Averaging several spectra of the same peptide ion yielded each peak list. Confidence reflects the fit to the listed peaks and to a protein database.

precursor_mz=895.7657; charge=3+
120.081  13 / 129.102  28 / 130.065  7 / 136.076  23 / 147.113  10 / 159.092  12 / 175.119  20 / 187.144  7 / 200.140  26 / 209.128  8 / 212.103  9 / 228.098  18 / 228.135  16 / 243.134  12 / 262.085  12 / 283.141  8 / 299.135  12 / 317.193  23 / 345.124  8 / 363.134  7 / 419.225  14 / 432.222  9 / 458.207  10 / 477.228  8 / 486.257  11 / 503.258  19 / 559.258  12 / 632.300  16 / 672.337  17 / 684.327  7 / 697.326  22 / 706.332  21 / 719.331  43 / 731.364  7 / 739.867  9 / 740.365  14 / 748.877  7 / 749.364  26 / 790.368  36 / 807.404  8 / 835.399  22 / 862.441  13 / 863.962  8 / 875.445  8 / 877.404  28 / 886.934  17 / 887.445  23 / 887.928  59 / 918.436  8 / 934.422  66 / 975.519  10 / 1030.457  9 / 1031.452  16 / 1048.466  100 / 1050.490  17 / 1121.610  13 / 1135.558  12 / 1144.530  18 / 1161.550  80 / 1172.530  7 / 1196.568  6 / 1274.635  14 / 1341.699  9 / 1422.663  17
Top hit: IEKDWYTLM(+15.99)NTIINGSASEADAAR (confidence 99%)
PTMs: oxidation on M9
Chemical formula: C115H181N31O41S
Protein match: Stringent starvation protein A (sspA, P0ACA3)
Taxon: Escherichia coli
Order not shown by the fragments: I1-E2, K3-D4, T7-M9, N10-T11
Ion assignments: 136.076 = imm Y, 159.092 = imm W, 175.119 = y1, 200.140 = int(IN-CO), 228.135 = int(IN), 243.134 = b2, 262.085 = int(M(+15.99)N), 317.193 = y3, 345.124 = int(M(+15.99)NT-H2O), 363.134 = int(M(+15.99)NT), 432.222 = y4, 486.257 = b4, 503.258 = y5, 559.258 = int(EKDW), 632.300 = y6, 672.337 = b5, 697.326 = b11-H2O++, 706.332 = b11++, 719.331 = y7, 790.368 = y8, 807.404 = a6, 835.399 = b6, 877.404 = y9, 918.436 = b7-H2O, 934.422 = y10, 1030.457 = y11-H2O, 1048.466 = y11, 1144.530 = y12-NH3, 1161.550 = y12, 1196.568 = b9, 1274.635 = y13

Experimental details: Source organism: Escherichia coli. Fragmented using HCD.